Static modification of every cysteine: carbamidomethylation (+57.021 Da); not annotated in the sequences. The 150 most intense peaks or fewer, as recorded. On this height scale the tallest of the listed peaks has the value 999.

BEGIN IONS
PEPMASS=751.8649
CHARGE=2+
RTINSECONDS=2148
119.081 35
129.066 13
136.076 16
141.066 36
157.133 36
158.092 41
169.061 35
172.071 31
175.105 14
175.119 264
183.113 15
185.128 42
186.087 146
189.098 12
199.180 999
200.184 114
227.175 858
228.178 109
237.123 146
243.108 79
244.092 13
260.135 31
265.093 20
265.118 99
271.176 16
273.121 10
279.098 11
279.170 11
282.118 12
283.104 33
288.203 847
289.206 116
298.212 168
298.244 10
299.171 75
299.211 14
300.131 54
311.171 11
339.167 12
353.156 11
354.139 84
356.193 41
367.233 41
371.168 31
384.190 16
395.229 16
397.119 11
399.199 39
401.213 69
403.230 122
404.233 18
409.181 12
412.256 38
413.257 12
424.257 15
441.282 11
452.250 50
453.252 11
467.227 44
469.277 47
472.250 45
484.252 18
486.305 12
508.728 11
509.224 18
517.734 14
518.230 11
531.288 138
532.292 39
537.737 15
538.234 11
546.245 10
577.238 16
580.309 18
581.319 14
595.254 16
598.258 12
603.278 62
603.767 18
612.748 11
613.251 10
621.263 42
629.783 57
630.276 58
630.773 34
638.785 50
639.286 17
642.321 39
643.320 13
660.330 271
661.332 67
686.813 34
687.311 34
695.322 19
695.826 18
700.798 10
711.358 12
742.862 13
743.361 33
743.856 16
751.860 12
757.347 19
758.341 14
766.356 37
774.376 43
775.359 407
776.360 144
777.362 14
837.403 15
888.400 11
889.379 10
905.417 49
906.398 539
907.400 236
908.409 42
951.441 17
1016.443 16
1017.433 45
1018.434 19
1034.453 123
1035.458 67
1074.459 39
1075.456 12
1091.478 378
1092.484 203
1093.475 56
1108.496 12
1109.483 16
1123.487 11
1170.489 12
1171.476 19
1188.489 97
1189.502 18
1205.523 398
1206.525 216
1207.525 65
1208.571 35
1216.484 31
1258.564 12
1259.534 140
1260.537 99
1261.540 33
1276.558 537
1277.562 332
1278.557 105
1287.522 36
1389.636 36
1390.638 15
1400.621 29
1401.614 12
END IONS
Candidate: ILANGQMN(+0.98)EQDIR (99%)
Modified residues: deamidation on N8
Elemental formula: C61H103N19O23S
Error: -2.8 ppm
Organism: Homo sapiens
Neutral mass: 1501.715 Da
Fragment assignments: 157.133 is internal LA-CO, 158.092 is y1-NH3+, 172.071 is internal NG, 175.119 is y1+, 185.128 is internal LA, 186.087 is internal AN, 199.180 is a2+, 200.184 is a2+ M+1, 227.175 is b2+, 228.178 is b2+ M+1, 243.108 is internal ANG, 244.092 is internal QD, 271.176 is y2-NH3+, 288.203 is y2+, 289.206 is y2+ M+1, 298.212 is b3+, 299.171 is internal LAN, 300.131 is internal NGQ, 356.193 is internal LANG, 371.168 is internal ANGQ, 395.229 is b4-NH3+, 403.230 is y3+, 404.233 is y3+ M+1, 412.256 is b4+, 413.257 is b4+ M+1, 441.282 is a5+, 452.250 is b5-NH3+, 453.252 is b5-NH3+ M+1, 469.277 is b5+, 508.728 is y8-H2O++, 517.734 is y8++, 531.288 is y4+, 532.292 is y4+ M+1, 546.245 is y9++, 580.309 is b6-NH3+, 629.783 is y11-H2O++, 630.276 is y11-NH3++, 630.773 is y11-NH3++ M+1, 638.785 is y11++, 639.286 is y11++ M+1, 642.321 is y5-H2O+, 643.320 is y5-H2O+ M+1, 660.330 is y5+, 661.332 is y5+ M+1, 686.813 is y12-NH3++, 687.311 is y12-NH3++ M+1, 695.322 is y12++, 695.826 is y12++ M+1, 742.862 is prec-H2O++, 743.361 is prec-NH3++, 743.856 is prec-NH3++ M+1, 757.347 is y6-H2O+, 775.359 is y6+, 776.360 is y6+ M+1, 777.362 is y6+ M+2, 889.379 is y7-NH3+, 906.398 is y7+, 907.400 is y7+ M+1, 908.409 is y7+ M+2, 1016.443 is y8-H2O+, 1017.433 is y8-NH3+, 1018.434 is y8-NH3+ M+1, 1034.453 is y8+, 1035.458 is y8+ M+1, 1074.459 is y9-NH3+, 1075.456 is y9-NH3+ M+1, 1091.478 is y9+, 1092.484 is y9+ M+1, 1188.489 is y10-NH3+, 1189.502 is y10-NH3+ M+1, 1205.523 is y10+, 1206.525 is y10+ M+1, 1207.525 is y10+ M+2, 1259.534 is y11-NH3+, 1260.537 is y11-NH3+ M+1, 1261.540 is y11-NH3+ M+2, 1276.558 is y11+, 1277.562 is y11+ M+1, 1278.557 is y11+ M+2, 1389.636 is y12+, 1390.638 is y12+ M+1

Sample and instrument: The sample analysed here came from Homo sapiens. Digestion enzyme: trypsin. How were the ions fragmented? By HCD.